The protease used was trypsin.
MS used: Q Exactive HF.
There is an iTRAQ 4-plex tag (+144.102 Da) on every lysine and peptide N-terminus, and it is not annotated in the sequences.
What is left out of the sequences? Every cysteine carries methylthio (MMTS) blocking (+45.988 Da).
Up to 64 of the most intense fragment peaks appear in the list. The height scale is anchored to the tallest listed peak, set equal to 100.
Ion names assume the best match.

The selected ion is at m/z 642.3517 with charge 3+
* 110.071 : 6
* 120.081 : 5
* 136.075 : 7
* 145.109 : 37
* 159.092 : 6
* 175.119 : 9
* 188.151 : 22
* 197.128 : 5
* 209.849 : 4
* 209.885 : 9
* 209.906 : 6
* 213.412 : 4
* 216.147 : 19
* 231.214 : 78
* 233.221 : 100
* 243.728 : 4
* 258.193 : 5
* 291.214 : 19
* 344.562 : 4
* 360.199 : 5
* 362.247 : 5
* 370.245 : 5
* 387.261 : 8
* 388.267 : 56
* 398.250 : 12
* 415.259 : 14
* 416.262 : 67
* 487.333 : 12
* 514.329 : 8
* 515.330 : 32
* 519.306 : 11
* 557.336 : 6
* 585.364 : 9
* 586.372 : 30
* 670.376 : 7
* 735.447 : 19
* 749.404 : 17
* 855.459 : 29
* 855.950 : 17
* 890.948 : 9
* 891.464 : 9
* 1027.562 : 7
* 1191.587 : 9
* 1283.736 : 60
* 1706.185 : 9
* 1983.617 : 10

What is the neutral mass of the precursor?
That works out to 1924.033 Da: (m/z − 1.00728) × 3.

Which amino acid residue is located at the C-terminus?
Lysine, written K.

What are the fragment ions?
291.21 y1 +K | 388.27 y2 +P | 519.31 y3 +M | 557.34 y8 2+ | 670.38 y10 2+ +PE | 749.40 y12 2+ +GT | 855.46 y14 2+ +PD | 216.15 b1 +A | 188.15 a1 | 145.11 cleaved tag

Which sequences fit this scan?
APDGTPEIRPLDMPK [99%]